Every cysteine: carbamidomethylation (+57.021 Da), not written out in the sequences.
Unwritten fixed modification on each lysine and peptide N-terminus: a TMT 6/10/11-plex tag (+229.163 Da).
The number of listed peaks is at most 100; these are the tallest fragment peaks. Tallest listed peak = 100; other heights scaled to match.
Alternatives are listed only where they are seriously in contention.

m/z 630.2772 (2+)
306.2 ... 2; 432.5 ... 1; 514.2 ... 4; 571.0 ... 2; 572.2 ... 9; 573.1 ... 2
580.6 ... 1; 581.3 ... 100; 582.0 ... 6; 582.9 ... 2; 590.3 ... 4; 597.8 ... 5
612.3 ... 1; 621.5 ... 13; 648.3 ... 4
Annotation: b3-H3PO4 = 514.2 | parent-H3PO4++ = 581.3 | parent-H2O++ = 621.5 | y5 = 648.3
Top candidate: TNS[+79.9663]SEQER, probability 0.55; else T[+79.9663]NSSEQER, probability 0.30
Same sequence; the site is what is uncertain.
From protein: WD repeat-containing protein 37 (Wdr37, Q8CBE3)
Location: 28-35
Taxon: Mus musculus

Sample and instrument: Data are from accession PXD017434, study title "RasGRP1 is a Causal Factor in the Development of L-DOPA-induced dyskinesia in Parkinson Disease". This sample is of Mus musculus origin. Conditions of this sample: material: striatum; treatment: L-DOPA; extract: phosphopeptide enrichment (Fe-NTA). The proteins underwent trypsin digestion. Mass spectrometer: Orbitrap Fusion. Fragmentation method: CID. The fragment scans are low resolution (about ±0.5 m/z).